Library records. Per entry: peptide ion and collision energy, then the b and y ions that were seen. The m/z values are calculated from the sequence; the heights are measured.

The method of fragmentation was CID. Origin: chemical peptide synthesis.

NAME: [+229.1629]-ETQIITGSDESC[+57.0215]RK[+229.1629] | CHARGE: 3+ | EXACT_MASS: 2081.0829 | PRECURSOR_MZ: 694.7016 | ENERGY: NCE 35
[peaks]
* 346.707(0.02) "y3^2"
* 359.213(0.14) "b1"
* 376.276(0.16) "y1"
* 390.223(0.25) "y4^2"
* 454.745(1.00) "y5^2"
* 460.260(0.04) "b2"
* 512.258(0.05) "y6^2"
* 532.377(0.02) "y2"
* 555.774(0.02) "y7^2"
* 584.285(0.08) "y8^2"
* 588.319(0.29) "b3"
* 634.809(0.14) "y9^2"
* 701.403(0.20) "b4"
* 747.893(0.13) "y11^2"
* 779.440(0.03) "y4"
* 811.922(0.10) "y12^2"
* 814.487(0.20) "b5"
* 853.914(0.10) "b13^2"
* 862.446(0.54) "y13^2"
* 908.482(0.04) "y5"
* 915.535(0.06) "b6"
* 972.556(0.03) "b7"
* 1023.509(0.01) "y6"
* 1059.588(0.02) "b8"
* 1110.541(0.01) "y7"
* 1167.562(0.04) "y8"
* 1174.615(0.31) "b9"
* 1268.610(0.04) "y9"
* 1303.658(0.07) "b10"
* 1381.694(0.02) "y10"
* 1494.778(0.01) "y11"

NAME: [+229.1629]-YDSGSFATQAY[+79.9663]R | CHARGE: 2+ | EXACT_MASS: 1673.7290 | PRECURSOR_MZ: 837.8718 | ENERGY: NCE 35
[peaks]
* 393.234(0.08) "b1"
* 418.149(0.03) "y2"
* 489.186(0.08) "y3"
* 508.260(0.56) "b2"
* 584.245(0.01) "y10^2"
* 595.292(0.06) "b3"
* 652.314(0.06) "b4"
* 718.292(0.10) "y5"
* 739.346(0.08) "b5"
* 789.329(1.00) "y6"
* 886.414(0.11) "b6"
* 936.398(0.07) "y7"
* 957.452(0.14) "b7"
* 1023.430(0.06) "y8"
* 1058.499(0.07) "b8"
* 1080.451(0.07) "y9"
* 1167.483(0.46) "y10"
* 1186.558(0.11) "b9"
* 1257.595(0.06) "b10"
* 1282.510(0.07) "y11"
* 1500.625(0.07) "b11"

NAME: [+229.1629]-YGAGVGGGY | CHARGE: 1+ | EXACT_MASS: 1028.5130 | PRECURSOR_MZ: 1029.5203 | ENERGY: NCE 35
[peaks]
* 353.146(0.02) "y4"
* 393.234(0.28) "b1"
* 450.255(0.28) "b2"
* 452.214(0.02) "y5"
* 509.235(0.02) "y6"
* 521.292(0.47) "b3"
* 578.314(0.85) "b4"
* 637.294(0.10) "y8"
* 677.382(1.00) "b5"
* 734.403(0.56) "b6"
* 791.425(0.47) "b7"
* 848.446(0.56) "b8"

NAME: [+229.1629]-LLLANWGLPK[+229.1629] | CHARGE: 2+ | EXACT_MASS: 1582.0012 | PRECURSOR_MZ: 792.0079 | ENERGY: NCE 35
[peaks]
* 343.254(0.14) "b1"
* 376.276(0.10) "y1"
* 456.338(0.27) "b2"
* 472.282(0.07) "y6^2"
* 473.328(1.00) "y2"
* 569.422(0.32) "b3"
* 586.413(0.08) "y3"
* 640.460(0.28) "b4"
* 643.434(0.37) "y4"
* 754.502(0.27) "b5"
* 829.513(0.21) "y5"
* 940.582(0.28) "b6"
* 943.556(0.25) "y6"
* 997.603(0.20) "b7"
* 1014.593(0.25) "y7"
* 1110.687(0.65) "b8"
* 1127.677(0.17) "y8"
* 1207.740(0.02) "b9"
* 1240.761(0.13) "y9"

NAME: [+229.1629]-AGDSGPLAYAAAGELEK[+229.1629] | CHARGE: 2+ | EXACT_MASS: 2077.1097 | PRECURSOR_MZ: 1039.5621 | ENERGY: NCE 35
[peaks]
* 301.207(0.03) "b1"
* 358.229(0.05) "b2"
* 376.276(0.25) "y1"
* 473.256(1.00) "b3"
* 505.318(0.16) "y2"
* 560.288(0.15) "b4"
* 617.309(0.22) "b5"
* 618.402(0.37) "y3"
* 714.362(0.07) "b6"
* 731.411(0.01) "y12^2"
* 747.445(0.09) "y4"
* 803.438(0.03) "y14^2"
* 804.466(0.55) "y5"
* 827.446(0.44) "b7"
* 875.504(0.50) "y6"
* 898.483(0.73) "b8"
* 946.541(0.53) "y7"
* 1017.578(0.51) "y8"
* 1061.547(0.47) "b9"
* 1132.584(0.44) "b10"
* 1180.641(0.74) "y9"
* 1203.621(0.39) "b11"
* 1251.678(0.35) "y10"
* 1274.658(0.32) "b12"
* 1331.679(0.08) "b13"
* 1364.762(0.03) "y11"
* 1460.722(0.26) "b14"
* 1461.815(0.39) "y12"
* 1518.837(0.19) "y13"
* 1573.806(0.11) "b15"
* 1605.869(0.88) "y14"
* 1702.849(0.23) "b16"
* 1720.896(0.07) "y15"
* 1777.917(0.08) "y16"

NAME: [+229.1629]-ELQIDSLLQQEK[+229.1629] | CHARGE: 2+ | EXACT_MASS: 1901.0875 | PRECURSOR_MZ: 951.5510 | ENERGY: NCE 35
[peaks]
* 359.213(0.17) "b1"
* 376.276(0.19) "y1"
* 472.297(0.17) "b2"
* 505.318(0.12) "y2"
* 600.355(0.41) "b3"
* 633.377(0.19) "y3"
* 713.440(0.20) "b4"
* 761.435(0.24) "y4"
* 828.466(1.00) "b5"
* 874.520(0.33) "y5"
* 915.498(0.14) "b6"
* 987.604(0.10) "y6"
* 1028.583(0.21) "b7"
* 1074.636(0.92) "y7"
* 1141.667(0.24) "b8"
* 1189.663(0.38) "y8"
* 1269.725(0.15) "b9"
* 1302.747(0.21) "y9"
* 1397.784(0.08) "b10"
* 1430.805(0.14) "y10"
* 1526.826(0.16) "b11"
* 1543.889(0.15) "y11"

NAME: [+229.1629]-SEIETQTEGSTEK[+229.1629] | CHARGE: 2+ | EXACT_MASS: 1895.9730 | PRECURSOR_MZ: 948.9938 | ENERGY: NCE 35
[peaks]
* 317.202(0.03) "b1"
* 376.276(0.34) "y1"
* 446.245(0.32) "b2"
* 505.318(0.17) "y2"
* 559.329(0.24) "b3"
* 605.312(0.03) "y9^2"
* 606.366(0.11) "y3"
* 669.833(0.07) "y10^2"
* 688.371(0.61) "b4"
* 693.398(0.10) "y4"
* 726.375(0.10) "y11^2"
* 750.419(0.61) "y5"
* 789.419(0.27) "b5"
* 879.462(0.34) "y6"
* 917.478(1.00) "b6"
* 980.510(0.28) "y7"
* 1018.525(0.21) "b7"
* 1108.568(0.15) "y8"
* 1147.568(0.32) "b8"
* 1204.589(0.13) "b9"
* 1209.616(0.39) "y9"
* 1291.621(0.06) "b10"
* 1338.659(0.34) "y10"
* 1392.669(0.04) "b11"
* 1451.743(0.21) "y11"
* 1521.712(0.24) "b12"
* 1580.785(0.07) "y12"

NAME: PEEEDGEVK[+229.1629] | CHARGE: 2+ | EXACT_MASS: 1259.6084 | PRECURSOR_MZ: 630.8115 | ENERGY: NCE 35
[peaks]
* 227.103(0.16) "b2"
* 331.208(0.02) "y4^2"
* 356.145(0.23) "b3"
* 376.276(1.00) "y1"
* 388.721(0.02) "y5^2"
* 453.243(0.01) "y6^2"
* 475.344(0.89) "y2"
* 485.188(0.31) "b4"
* 517.764(0.02) "y7^2"
* 582.285(0.08) "y8^2"
* 600.215(0.98) "b5"
* 604.387(0.31) "y3"
* 657.236(0.05) "b6"
* 661.408(0.92) "y4"
* 776.435(0.52) "y5"
* 786.279(0.28) "b7"
* 885.347(0.28) "b8"
* 905.478(0.28) "y6"
* 1034.520(0.37) "y7"
* 1163.563(0.03) "y8"

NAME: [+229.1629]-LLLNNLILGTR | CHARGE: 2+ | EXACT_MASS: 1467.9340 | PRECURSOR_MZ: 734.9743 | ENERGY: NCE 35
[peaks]
* 276.167(0.02) "y2"
* 333.188(0.07) "y3"
* 343.254(0.59) "b1"
* 393.745(0.02) "y7^2"
* 446.272(0.15) "y4"
* 456.338(0.63) "b2"
* 559.356(0.12) "y5"
* 569.422(0.35) "b3"
* 672.440(0.13) "y6"
* 683.465(0.21) "b4"
* 786.483(0.16) "y7"
* 797.508(0.43) "b5"
* 900.526(0.62) "y8"
* 910.592(0.55) "b6"
* 1013.610(0.82) "y9"
* 1023.676(0.54) "b7"
* 1126.694(1.00) "y10"
* 1136.760(0.28) "b8"
* 1193.782(0.06) "b9"
* 1294.830(0.12) "b10"